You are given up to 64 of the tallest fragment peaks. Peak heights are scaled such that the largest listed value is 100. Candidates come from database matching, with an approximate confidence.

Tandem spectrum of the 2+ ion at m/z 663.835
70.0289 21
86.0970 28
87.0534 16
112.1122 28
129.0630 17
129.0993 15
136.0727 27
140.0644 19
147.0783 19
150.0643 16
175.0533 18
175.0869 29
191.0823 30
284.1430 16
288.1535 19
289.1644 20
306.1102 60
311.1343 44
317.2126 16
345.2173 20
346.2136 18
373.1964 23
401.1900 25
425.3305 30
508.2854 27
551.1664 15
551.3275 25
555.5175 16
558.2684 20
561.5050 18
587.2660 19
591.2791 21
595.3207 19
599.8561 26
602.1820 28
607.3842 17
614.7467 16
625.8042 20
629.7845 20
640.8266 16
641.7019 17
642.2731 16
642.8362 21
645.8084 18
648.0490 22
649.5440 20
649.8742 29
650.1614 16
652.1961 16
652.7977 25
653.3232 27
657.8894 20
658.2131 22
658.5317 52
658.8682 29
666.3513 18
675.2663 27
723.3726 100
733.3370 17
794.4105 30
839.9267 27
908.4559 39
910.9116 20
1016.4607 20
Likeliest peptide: SMSLNAGASYVAR (prob. 0.90)
Modifications: none
Calculated mass: 1325.6398 Da
Bond coverage: 8 of 12
Protein match: 2-ketoglutarate ferredoxin oxidoreductase subunit beta (porB, I3R4C0)
Precursor neutral mass: 1325.655 Da
Peaks accounted for:
70.0289 21 ?
86.0970 28 immonium L/I
87.0534 16 immonium N
112.1122 28 ?
129.0630 17 ?
129.0993 15 ?
136.0727 27 immonium Y
140.0644 19 ?
147.0783 19 ?
150.0643 16 ?
175.0533 18 ?
175.0869 29 ?
191.0823 30 a(2)+
284.1430 16 ?
288.1535 19 ?
289.1644 20 ?
306.1102 60 b(3)+
311.1343 44 ?
317.2126 16 ?
345.2173 20 y(3)+
346.2136 18 ?
373.1964 23 ?
401.1900 25 b(4)-H2O+
425.3305 30 ?
508.2854 27 y(4)+
551.1664 15 ?
551.3275 25 ?
555.5175 16 ?
558.2684 20 ?
561.5050 18 ?
587.2660 19 ?
591.2791 21 ?
595.3207 19 y(5)+
599.8561 26 ?
602.1820 28 ?
607.3842 17 ?
614.7467 16 ?
625.8042 20 ?
629.7845 20 ?
640.8266 16 ?
641.7019 17 ?
642.2731 16 ?
642.8362 21 ?
645.8084 18 ?
648.0490 22 ?
649.5440 20 ?
649.8742 29 ?
650.1614 16 ?
652.1961 16 ?
652.7977 25 ?
653.3232 27 ?
657.8894 20 ?
658.2131 22 ?
658.5317 52 ?
658.8682 29 ?
666.3513 18 y(6)+
675.2663 27 ?
723.3726 100 y(7)+
733.3370 17 ?
794.4105 30 y(8)+
839.9267 27 ?
908.4559 39 y(9)+
910.9116 20 ?
1016.4607 20 ?

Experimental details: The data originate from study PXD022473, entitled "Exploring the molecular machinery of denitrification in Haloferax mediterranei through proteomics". Derived from Haloferax mediterranei ATCC 33500. The protease used was trypsin. Fragmented using CID.